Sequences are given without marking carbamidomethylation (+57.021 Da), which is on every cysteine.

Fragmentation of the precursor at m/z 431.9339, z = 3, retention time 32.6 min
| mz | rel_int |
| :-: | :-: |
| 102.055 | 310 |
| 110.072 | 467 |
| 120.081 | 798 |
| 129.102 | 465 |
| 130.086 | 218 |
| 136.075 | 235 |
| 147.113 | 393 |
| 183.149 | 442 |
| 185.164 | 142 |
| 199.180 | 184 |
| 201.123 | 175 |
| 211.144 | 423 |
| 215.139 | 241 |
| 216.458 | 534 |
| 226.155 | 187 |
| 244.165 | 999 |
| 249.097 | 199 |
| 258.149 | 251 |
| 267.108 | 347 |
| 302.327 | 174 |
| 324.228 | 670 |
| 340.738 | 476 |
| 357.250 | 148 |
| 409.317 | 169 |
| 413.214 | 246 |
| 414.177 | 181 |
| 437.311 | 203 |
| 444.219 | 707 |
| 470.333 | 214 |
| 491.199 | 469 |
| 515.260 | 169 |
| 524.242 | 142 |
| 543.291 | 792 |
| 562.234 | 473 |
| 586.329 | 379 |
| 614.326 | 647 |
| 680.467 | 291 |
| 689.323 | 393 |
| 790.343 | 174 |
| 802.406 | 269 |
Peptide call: GRTEVAPILIPK 0.99
Modifications: none
Molecular formula: C59H104N16O16
Calculated monoisotopic mass: 1292.7816 Da
Matched intensity: 49%
Bonds covered: 7 of 11
Source protein: Protein 21.1 (QR46_3519, A0A132NR12)
Location: 261-272
Residues the ladder does not order: G1-E4, P7-I8
Interpreted peaks:
  102.055 Imm-E
  129.102 y1-H2O
  130.086 y1-NH3
  147.113 y1
  226.155 y2-H2O
  244.165 y2
  324.228 int(PIL)
  340.738 y6²⁺
  357.250 y3
  437.311 int(PILI)
  444.219 b4
  470.333 y4
  543.291 b5
  586.329 a6
  614.326 b6
  680.467 y6

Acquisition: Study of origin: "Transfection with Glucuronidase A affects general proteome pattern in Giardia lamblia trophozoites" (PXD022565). The sample comes from Giardia duodenalis assemblage B. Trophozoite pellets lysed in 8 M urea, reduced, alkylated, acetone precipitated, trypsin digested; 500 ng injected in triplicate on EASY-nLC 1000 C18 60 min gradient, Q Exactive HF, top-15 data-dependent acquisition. Recorded for this sample: strain: WBC6; material: trophozoites; genotype: wild type (untransfected); medium: modified TYI-S-33. Digestion of the proteins employed trypsin. Acquisition: HCD on Q Exactive HF.